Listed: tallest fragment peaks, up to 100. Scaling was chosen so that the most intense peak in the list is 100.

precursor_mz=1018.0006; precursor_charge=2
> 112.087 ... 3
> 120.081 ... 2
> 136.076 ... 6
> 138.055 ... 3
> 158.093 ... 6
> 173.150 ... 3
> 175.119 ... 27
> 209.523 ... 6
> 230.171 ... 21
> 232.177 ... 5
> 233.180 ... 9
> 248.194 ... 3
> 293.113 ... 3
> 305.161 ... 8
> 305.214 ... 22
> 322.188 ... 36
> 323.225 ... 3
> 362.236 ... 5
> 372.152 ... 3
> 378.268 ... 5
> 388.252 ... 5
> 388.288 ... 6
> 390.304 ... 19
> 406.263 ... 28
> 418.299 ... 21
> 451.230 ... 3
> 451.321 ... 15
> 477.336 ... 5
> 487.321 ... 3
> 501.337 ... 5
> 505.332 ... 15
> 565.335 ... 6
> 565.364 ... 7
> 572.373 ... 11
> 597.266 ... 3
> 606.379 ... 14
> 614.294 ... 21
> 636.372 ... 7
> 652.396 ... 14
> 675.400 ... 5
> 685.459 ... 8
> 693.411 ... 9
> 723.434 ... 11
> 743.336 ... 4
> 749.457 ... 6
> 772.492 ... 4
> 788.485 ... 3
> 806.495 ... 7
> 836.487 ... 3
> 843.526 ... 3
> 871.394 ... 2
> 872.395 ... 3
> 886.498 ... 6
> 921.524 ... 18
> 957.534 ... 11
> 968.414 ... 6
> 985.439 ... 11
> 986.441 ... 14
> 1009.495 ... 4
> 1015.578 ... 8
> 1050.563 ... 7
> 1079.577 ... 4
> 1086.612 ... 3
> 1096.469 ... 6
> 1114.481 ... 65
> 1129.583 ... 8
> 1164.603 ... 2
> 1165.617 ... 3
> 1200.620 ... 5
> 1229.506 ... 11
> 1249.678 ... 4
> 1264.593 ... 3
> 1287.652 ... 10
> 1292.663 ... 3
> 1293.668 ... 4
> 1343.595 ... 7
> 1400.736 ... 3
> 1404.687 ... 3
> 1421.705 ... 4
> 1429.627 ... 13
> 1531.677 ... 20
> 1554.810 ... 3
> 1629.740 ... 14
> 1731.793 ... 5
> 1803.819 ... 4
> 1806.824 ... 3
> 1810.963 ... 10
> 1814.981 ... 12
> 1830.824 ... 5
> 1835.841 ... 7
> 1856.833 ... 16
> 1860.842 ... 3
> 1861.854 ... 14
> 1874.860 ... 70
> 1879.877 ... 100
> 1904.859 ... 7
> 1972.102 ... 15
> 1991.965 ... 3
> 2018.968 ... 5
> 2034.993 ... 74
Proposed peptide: (+304.21)-TVTSLDENQEYEFR
Posterior probability: 99%
Modified residues: a TMTpro tag on the N-terminus
Formula: C82[13C]7H136N20[15N]2O32
Precursor error: -0.0 ppm
Intensity explained: 45%
Bonds covered: 13 of 13
From protein: Titin (TTN, Q8WZ42)
Position in protein: 19490-19503
Observed mass: 2033.987 Da
Peptide ends: one end was not made by the enzyme
Residues whose order the peaks leave open: none
Marked peaks:
175.119  y1
322.188  y2
451.230  y3
614.294  y4
743.336  y5
871.394  y6
985.439  y7
1114.481  y8
1229.506  y9
1429.627  y11
1629.740  y13
406.263  b1
505.332  b2
606.379  b3
693.411  b4
806.495  b5
921.524  b6
1050.563  b7
1164.603  b8
1292.663  b9
1421.705  b10
158.093  y1-NH3
305.161  y2-NH3
597.266  y4-NH3
968.414  y7-NH3
1096.469  y8-H2O
487.321  b2-H2O
675.400  b4-H2O
788.485  b5-H2O
1404.687  b10-NH3
378.268  a1
477.336  a2
1009.495  parent-NH3 2+
2034.993  parent
372.152  internal ENQ
112.087  imm(R-NH3)
120.081  imm(F)
136.076  imm(Y)
305.214  intact tag
1293.668  b9 isotope

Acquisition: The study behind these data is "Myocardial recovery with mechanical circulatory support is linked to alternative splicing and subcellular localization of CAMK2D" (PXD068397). The sample material stems from Homo sapiens. Peptides were produced with trypsin as the protease. Data were collected on Q Exactive HF-X. Charge deconvolution was applied to those fragments whose charge was readable.